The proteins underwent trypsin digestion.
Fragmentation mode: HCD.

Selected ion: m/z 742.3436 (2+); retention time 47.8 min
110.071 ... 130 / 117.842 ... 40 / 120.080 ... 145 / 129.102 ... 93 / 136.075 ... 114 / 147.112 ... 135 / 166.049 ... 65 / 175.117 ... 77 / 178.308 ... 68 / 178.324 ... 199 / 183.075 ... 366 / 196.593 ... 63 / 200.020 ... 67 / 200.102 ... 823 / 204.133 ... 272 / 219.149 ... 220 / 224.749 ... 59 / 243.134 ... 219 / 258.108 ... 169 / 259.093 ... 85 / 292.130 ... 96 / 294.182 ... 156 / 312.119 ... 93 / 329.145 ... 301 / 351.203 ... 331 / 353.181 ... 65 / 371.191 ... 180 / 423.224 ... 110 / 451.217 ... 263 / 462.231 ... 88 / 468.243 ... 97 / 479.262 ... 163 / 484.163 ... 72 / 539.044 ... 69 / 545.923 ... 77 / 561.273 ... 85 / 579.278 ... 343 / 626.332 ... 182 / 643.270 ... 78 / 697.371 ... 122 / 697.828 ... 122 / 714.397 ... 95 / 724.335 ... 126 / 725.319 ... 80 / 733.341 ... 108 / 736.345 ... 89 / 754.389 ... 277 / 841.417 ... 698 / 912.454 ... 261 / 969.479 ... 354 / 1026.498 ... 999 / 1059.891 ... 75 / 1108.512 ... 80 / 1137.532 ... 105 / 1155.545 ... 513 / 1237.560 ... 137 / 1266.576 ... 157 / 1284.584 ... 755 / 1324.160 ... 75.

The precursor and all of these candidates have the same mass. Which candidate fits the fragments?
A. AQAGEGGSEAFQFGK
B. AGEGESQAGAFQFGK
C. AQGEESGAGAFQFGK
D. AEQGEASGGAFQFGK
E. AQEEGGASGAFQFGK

E fits best. Matched b and y fragment ions: 8 for A, 8 for B, 10 for C, 10 for D and 16 for E.

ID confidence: 99%
Peak assignments: 1026.498 is y11, 200.102 is b2, 1284.584 is y13, 841.417 is y8, 1155.545 is y12, 183.075 is b2-NH3, 969.479 is y10, 351.203 is y3, 329.145 is b3, 754.389 is y7, 204.133 is y2, 912.454 is y9, 626.332 is y5, 258.108 is int(QE), 479.262 is y4, 1266.576 is y13-H2O, 120.080 is imm F, 147.112 is y1, 697.828 is y14-H2O 2+, 697.371 is y6, 733.341 is prec-H2O 2+, 1137.532 is y12-H2O, 129.102 is y1-H2O, 312.119 is b3-NH3, 462.231 is y4-NH3, 259.093 is int(EE), 643.270 is b7